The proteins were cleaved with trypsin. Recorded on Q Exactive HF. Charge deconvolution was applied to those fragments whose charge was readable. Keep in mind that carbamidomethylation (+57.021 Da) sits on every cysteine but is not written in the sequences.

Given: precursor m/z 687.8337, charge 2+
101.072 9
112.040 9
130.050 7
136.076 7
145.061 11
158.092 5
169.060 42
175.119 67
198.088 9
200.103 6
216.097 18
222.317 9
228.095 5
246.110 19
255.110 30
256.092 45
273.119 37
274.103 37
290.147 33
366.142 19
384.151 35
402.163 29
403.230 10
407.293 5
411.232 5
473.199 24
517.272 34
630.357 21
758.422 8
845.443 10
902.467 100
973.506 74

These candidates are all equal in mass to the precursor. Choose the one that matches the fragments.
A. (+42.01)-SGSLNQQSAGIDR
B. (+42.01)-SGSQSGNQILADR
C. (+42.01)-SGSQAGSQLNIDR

Result: C, (+42.01)-SGSQAGSQLNIDR. The counts of b and y ions that match are 5 for A, 6 for B and 13 for C.

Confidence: firm, 99%
What each peak is: y1 (175.119), y2 (290.147), y3 (403.230), y4 (517.272), y5 (630.357), y6 (758.422), y7 (845.443), y8 (902.467), y9 (973.506), b1 (130.050), b3 (274.103), b4 (402.163), b5 (473.199), y1-NH3 (158.092), y2-NH3 (273.119), b2-H2O (169.060), b3-H2O (256.092), b4-H2O (384.151), a3 (246.110), internal GS (145.061), internal SQ-H2O (198.088), internal QA (200.103), internal SQ (216.097), imm(Q) (101.072)